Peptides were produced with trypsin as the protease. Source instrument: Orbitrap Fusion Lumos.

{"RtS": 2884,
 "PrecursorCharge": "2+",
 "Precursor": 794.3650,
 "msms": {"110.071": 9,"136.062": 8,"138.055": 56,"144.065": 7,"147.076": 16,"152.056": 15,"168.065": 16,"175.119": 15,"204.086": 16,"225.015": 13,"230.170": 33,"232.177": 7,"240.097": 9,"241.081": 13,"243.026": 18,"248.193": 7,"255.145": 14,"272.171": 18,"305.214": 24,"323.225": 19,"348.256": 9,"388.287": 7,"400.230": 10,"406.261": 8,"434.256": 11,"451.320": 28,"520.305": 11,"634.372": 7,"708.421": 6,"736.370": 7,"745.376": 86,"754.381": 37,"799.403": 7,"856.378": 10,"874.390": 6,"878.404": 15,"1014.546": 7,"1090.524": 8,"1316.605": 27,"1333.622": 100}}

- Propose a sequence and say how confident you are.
  [+304.2071]-TLDS[+79.9663]EEEQPR
Assignment confidence: 0.99

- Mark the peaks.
  prec-H3PO4++: 745.376
tag ion: 305.214
y2: 272.171
y1: 175.119
y2-NH3: 255.145
y7-H3PO4: 856.378
y3: 400.230
b7-H3PO4: 1090.524
b1: 406.261
b3: 634.372

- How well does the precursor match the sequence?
  A theoretical m/z of 794.3648 puts the error at +0.3 ppm.